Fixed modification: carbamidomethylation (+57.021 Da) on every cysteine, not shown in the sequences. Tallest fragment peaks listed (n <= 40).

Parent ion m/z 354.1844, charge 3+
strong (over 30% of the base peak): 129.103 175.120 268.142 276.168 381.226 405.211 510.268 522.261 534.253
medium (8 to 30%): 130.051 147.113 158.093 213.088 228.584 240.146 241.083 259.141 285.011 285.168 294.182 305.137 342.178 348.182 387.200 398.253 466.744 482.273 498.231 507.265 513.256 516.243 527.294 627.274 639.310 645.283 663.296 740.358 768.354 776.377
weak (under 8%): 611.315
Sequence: QRLEEETR
ID confidence: confident, 99%
PTMs: none | Formula: C42H73N15O17 | Precursor error: +0.5 ppm | Bonds covered: 7 of 7 | Protein match: Peripherin (PRPH, P41219) | Organism: Homo sapiens | Neutral mass: 1059.531 Da | Order taken from the database: none
Peak labels:
y1: 175.12
y2: 276.17
y3: 405.21
y4: 534.25
y5: 663.30
y6: 776.38
y7(2+): 466.74
b2: 285.17
b3: 398.25
b4: 527.29
y1-NH3: 158.09
y2-NH3: 259.14
y3-H2O: 387.20
y4-H2O: 516.24
y5-H2O: 645.28
b2-NH3: 268.14
b3-NH3: 381.23
b4-NH3: 510.27
b5-NH3: 639.31
b6-NH3: 768.35
p-H2O(3+): 348.18

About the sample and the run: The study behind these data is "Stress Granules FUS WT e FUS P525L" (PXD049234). The specimen is from Homo sapiens. Sample conditions: material: stress granule immunoprecipitate; genotype: FUS wild type; treatment: anti-GFP pull-down (GFP-G3BP1); stress: sodium arsenite 0.5 mM. Enzyme: trypsin. Instrument and fragmentation method: Orbitrap Exploris 480, HCD.